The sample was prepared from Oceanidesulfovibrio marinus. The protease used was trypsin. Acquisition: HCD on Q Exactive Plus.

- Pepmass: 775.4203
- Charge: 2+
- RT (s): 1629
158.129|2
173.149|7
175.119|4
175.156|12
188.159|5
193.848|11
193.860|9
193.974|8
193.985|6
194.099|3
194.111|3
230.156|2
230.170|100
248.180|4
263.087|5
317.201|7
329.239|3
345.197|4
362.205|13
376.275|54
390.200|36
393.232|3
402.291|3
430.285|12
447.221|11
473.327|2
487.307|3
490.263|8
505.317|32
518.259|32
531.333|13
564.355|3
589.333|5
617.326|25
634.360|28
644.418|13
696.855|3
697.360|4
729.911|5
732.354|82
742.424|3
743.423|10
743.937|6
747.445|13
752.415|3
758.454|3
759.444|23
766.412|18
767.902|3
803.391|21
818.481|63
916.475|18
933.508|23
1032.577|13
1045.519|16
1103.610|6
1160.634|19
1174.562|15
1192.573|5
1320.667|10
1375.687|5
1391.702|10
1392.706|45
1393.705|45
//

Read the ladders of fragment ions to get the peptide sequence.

Precursor record: m/z 775.4203 | charge 2+ | neutral mass 1548.826 Da.

y ions in order from the C-terminus, measured from water plus a proton (19.018):
y1 376.275: +357.257 = K(+229.16)
y2 505.317: +129.042 = E
y3 634.360: +129.043 = E
y4 747.445: +113.085 = L/I
y5 818.481: +71.036 = A
y6 933.508: +115.027 = D
y7 1032.577: +99.069 = V
y8 1103.610: +71.033 = A
y9 1160.634: +57.024 = G
Step from the last y ion to MH+: 389.20 = C(+57.02) with the terminal +229.16

From the N-terminus, the b series, with one proton (1.007) as its origin:
b1 390.200: +389.193 = C(+57.02) with the terminal +229.16
b2 447.221: +57.021 = G
b3 518.259: +71.038 = A
b4 617.326: +99.067 = V
b5 732.354: +115.028 = D
b6 803.391: +71.037 = A
b7 916.475: +113.084 = L/I
b8 1045.519: +129.044 = E
b9 1174.562: +129.043 = E
From the last b ion up to MH+ less water: 357.26 = K(+229.16)

So the match is (tmt)-C(cam)GAVDAIEEK(tmt), and its mass works out to 1548.822 Da. Caveat: nothing in these steps tells L from I.

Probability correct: 99%
Peaks accounted for: y1+ 376.275 | y2+ 505.317 | y3+ 634.360 | y4+ 747.445 | y5+ 818.481 | y6+ 933.508 | y7+ 1032.577 | y8+ 1103.610 | y9+ 1160.634 | b1+ 390.200 | b2+ 447.221 | b3+ 518.259 | b4+ 617.326 | b5+ 732.354 | b6+ 803.391 | b7+ 916.475 | b8+ 1045.519 | b9+ 1174.562 | y2-H2O+ 487.307 | a1+ 362.205 | a3+ 490.263 | a4+ 589.333 | precursor-H2O++ 766.412 | cleaved tag 230.170